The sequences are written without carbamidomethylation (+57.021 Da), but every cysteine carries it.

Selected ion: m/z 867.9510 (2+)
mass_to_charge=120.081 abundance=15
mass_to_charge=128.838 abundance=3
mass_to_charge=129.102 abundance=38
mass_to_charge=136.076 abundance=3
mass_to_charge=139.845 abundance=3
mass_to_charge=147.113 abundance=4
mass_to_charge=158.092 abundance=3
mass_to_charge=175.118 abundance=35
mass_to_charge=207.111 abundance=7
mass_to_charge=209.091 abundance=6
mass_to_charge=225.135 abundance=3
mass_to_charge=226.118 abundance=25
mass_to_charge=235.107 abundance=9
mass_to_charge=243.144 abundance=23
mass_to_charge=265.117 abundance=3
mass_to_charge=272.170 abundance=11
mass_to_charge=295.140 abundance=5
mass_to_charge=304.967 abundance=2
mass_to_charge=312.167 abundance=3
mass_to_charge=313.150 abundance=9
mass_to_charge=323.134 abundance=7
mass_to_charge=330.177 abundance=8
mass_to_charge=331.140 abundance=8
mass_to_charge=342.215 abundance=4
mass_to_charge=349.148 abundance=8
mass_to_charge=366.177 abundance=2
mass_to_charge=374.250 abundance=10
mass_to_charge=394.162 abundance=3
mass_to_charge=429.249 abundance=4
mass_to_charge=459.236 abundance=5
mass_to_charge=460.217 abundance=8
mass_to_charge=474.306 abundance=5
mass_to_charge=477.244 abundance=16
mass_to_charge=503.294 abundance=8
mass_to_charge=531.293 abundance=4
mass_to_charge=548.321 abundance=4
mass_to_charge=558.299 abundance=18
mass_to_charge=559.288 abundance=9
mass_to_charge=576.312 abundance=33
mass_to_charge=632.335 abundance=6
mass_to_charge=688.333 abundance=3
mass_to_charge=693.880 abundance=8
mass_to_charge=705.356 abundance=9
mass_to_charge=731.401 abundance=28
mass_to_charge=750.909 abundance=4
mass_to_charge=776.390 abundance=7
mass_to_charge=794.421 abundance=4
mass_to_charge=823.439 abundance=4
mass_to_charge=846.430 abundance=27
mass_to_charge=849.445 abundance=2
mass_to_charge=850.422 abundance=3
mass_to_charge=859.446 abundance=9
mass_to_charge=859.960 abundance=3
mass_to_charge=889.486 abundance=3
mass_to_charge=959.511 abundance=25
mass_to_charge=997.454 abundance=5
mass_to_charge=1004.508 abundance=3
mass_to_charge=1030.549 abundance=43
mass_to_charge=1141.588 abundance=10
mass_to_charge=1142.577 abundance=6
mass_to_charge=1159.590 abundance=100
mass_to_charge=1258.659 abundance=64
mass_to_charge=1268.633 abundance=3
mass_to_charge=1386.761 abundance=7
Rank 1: FSNKVEAIDVEEAKR (confidence 99%)
Mods: none | Precursor error: -4.2 ppm | Intensity explained: 79% | Taxon: Mus musculus | Neutral mass: 1733.887 Da | Order taken from the database: A13-K14
Peak annotations: {"120.081": "immonium F", "158.092": "y1-NH3", "175.118": "y1", "207.111": "a2", "235.107": "b2", "243.144": "internal-NK", "312.167": "internal-SNK-H2O", "330.177": "internal-SNK", "331.140": "b3-H2O", "342.215": "internal-NKV", "349.148": "b3", "374.250": "y3", "459.236": "b4-H2O", "460.217": "b4-NH3", "477.244": "b4", "503.294": "y4", "548.321": "a5", "558.299": "b5-H2O", "559.288": "b5-NH3", "576.312": "b5", "632.335": "y5", "688.333": "b6-NH3", "693.880": "y12 2+", "705.356": "b6", "731.401": "y6", "750.909": "y13 2+", "776.390": "b7", "794.421": "y14 2+", "846.430": "y7", "859.446": "p-NH3 2+", "889.486": "b8", "959.511": "y8", "1004.508": "b9", "1030.549": "y9", "1141.588": "y10-H2O", "1142.577": "y10-NH3", "1159.590": "y10", "1258.659": "y11", "1386.761": "y12"}

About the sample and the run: Sample: Mus musculus. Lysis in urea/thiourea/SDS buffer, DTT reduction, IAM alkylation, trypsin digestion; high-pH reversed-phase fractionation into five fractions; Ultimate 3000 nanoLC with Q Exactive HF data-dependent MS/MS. Experimental condition: material: male germ cells; fraction: fraction 1. The peptides come from proteins digested with trypsin. Acquisition: HCD on Q Exactive HF.